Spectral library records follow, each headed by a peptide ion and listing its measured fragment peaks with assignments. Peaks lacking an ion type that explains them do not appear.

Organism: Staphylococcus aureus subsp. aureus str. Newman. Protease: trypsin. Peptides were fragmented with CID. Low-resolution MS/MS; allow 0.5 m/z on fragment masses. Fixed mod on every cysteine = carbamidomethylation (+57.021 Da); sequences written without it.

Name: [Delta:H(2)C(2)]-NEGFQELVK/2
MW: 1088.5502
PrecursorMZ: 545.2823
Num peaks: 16
242.13 10 a2
246.10 5 y2
270.05 20 b2
327.10 17 b3
359.30 3 y3
474.12 11 b4
475.13 5 b4+i
488.30 16 y4
536.15 36 parent-H2O(2+)
598.41 4 y5-H2O
616.36 40 y5
731.29 4 b6
763.49 23 y6
820.48 100 y7
844.37 9 b7
943.49 17 b8
Match confidence: 90%

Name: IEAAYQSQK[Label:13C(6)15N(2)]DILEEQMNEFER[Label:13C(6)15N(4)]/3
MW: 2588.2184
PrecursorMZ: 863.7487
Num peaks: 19
461.34 19 y3
571.79 33 b10(2+)
590.38 24 y4
681.40 18 y16(3+)
704.44 100 y5
814.21 43 b14(2+)
835.44 60 y6
836.48 27 y6+i
878.17 22 b15(2+)
943.80 85 b16(2+)
957.60 45 y15(2+)
963.50 58 y7
1064.97 47 b18(2+)
1092.57 59 y8
1138.95 56 y18(2+) or b19(2+)
1174.13 52 y19(2+)
1203.15 51 b20(2+)
1221.46 27 y9
1255.70 35 b11
Match confidence: 99%

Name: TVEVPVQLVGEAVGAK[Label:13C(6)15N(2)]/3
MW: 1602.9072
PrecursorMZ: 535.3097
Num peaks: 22
283.23 4 y3
377.32 17 b7(2+)
382.35 5 y4
429.27 7 b4
433.72 38 b8(2+)
453.42 2 y5
483.24 55 b9(2+)
511.89 4 b10(2+)
526.51 9 b5
576.37 4 b11(2+)
582.35 8 y6
588.48 19 y12(2+)
611.88 10 b12(2+)
625.53 9 b6
639.43 100 y7
640.28 2 y7+i
702.34 31 y14(2+)
738.53 25 y8
753.48 18 b7
754.62 2 b7+i
851.57 15 y9
866.56 37 b8
Match confidence: 99%